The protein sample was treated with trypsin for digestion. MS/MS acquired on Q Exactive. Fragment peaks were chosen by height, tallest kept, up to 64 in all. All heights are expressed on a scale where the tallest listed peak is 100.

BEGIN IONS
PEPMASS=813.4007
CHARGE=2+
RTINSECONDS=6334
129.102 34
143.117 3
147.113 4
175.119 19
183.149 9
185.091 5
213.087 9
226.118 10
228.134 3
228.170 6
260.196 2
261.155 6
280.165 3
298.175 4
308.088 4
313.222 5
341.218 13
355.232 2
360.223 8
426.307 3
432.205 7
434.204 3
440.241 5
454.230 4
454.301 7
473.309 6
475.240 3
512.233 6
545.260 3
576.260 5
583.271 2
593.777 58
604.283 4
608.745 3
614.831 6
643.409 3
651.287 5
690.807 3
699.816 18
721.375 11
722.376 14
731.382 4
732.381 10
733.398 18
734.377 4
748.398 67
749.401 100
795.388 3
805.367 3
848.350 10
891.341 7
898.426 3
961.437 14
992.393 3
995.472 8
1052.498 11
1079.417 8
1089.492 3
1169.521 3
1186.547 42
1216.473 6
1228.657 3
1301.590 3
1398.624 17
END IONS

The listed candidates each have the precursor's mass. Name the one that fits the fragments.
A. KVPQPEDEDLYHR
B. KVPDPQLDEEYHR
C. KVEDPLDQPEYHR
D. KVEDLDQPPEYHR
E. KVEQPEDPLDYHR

B, that is, KVPDPQLDEEYHR.

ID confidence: near certain
Annotated peaks: y9++ 593.777, y9+ 1186.547, y1+ 175.119, y11++ 699.816, y11+ 1398.624, y7+ 961.437, y6+ 848.350, b2+ 228.170, y10++ 651.287, int DPQL 454.230, y4+ 604.283, y8+ 1089.492, y3+ 475.240, y11-H2O++ 690.807, y9-NH3+ 1169.521, int PQLDE 583.271